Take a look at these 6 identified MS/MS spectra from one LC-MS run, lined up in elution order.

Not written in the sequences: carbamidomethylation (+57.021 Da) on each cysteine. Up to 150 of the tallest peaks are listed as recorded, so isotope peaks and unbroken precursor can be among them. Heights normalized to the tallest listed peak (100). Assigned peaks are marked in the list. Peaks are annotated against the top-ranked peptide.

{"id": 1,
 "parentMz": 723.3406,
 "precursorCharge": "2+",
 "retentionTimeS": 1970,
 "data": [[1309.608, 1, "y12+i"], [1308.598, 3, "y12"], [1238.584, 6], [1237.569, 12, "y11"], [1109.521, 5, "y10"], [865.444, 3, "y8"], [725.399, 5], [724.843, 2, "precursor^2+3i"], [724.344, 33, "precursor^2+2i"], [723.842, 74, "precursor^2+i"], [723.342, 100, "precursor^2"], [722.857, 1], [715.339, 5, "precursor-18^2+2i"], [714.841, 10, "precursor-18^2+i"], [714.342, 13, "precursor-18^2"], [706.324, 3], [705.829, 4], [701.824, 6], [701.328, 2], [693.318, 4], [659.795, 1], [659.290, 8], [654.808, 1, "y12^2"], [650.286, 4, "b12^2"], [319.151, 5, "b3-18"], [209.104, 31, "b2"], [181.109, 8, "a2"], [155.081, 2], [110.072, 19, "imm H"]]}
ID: HAQEDESGRAFAK, probability 90%
Calculated monoisotopic mass: 1444.6695 Da; Backbone bonds with an ion: 5 of 12; Observed mass: 1444.667 Da

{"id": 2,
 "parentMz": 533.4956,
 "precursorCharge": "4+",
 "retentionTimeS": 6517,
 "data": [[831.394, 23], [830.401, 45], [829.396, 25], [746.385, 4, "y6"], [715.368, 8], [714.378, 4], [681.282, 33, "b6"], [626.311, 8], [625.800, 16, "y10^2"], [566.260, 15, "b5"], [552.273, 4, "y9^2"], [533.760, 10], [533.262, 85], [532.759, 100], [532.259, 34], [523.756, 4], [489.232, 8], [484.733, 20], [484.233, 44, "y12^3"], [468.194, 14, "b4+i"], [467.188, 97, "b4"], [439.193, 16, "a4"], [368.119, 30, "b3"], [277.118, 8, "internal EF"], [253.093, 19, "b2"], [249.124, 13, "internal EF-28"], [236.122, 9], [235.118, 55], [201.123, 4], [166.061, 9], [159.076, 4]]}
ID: HDDVVDAEFEEVKDNNKQ, probability 90%
Calculated monoisotopic mass: 2129.9502 Da; Backbone bonds with an ion: 8 of 17; Observed mass: 2129.953 Da

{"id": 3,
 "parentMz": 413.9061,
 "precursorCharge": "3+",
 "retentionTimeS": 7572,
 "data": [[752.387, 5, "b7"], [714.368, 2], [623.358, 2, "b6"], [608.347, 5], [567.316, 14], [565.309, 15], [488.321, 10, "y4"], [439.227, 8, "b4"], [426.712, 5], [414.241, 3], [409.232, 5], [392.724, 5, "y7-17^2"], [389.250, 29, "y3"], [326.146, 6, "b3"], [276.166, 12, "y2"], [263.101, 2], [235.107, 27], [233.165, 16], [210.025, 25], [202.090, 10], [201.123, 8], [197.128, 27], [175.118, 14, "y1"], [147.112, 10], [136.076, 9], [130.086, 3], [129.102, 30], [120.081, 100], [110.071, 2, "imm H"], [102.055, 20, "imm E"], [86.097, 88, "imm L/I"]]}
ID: STHILAEVLTR, probability 99%
Calculated monoisotopic mass: 1238.6983 Da; Backbone bonds with an ion: 7 of 10; Observed mass: 1238.696 Da

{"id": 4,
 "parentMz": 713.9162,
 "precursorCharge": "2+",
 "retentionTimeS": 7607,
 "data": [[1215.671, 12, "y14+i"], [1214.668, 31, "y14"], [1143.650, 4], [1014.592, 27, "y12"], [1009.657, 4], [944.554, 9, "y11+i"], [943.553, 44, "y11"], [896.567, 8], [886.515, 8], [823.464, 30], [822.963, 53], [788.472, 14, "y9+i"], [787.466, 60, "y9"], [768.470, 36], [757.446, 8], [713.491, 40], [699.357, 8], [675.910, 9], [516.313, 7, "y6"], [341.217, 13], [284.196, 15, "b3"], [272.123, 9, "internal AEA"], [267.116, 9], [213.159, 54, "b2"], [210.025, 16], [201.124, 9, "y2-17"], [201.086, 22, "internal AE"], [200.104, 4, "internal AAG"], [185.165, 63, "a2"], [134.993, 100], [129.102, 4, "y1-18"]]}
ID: LVAEAGVGTIAAGVAK, probability 90%
Calculated monoisotopic mass: 1425.8191 Da; Backbone bonds with an ion: 6 of 15; Observed mass: 1425.818 Da

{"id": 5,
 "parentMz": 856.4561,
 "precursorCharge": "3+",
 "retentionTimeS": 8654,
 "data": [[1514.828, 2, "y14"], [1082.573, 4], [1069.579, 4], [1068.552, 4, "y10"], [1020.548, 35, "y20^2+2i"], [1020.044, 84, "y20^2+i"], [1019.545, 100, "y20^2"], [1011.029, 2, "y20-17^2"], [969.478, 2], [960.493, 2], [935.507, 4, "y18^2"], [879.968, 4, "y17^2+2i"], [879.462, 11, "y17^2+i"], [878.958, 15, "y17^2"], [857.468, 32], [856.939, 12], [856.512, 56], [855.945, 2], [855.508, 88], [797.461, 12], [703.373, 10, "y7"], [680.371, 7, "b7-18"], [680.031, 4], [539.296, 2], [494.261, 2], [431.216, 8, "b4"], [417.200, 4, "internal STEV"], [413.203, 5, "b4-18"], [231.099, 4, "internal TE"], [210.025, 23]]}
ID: LSTEVPAIGNAPVHLHIDSAPTATR, probability 90%
Calculated monoisotopic mass: 2566.3503 Da; Backbone bonds with an ion: 7 of 24; Observed mass: 2566.346 Da

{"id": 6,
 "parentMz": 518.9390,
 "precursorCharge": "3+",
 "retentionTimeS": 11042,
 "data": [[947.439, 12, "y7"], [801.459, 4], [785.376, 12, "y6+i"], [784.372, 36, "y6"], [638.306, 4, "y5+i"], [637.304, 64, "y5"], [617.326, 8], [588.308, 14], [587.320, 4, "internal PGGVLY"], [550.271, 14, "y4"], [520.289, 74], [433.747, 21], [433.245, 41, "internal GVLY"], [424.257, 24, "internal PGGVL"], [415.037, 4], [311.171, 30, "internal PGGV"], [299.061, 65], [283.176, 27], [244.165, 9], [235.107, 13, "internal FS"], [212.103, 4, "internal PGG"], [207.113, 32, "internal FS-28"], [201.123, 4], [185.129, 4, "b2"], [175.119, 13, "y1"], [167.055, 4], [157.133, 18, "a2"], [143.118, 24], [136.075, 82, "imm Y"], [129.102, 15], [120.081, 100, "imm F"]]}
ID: LAPGGVLYFSNNFR, probability 90%
Calculated monoisotopic mass: 1553.7991 Da; Backbone bonds with an ion: 6 of 13; Observed mass: 1553.795 Da

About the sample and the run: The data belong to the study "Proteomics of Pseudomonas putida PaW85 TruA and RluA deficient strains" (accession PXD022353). The origin of the sample is Pseudomonas putida KT2440. The sample: strain: PaW85 (KT2440 isogenic); material: whole cells; genotype: rluA deletion; medium: M9 glucose + casamino acids; time: mid-log phase. Digest: trypsin. The instrument used was LTQ Orbitrap XL.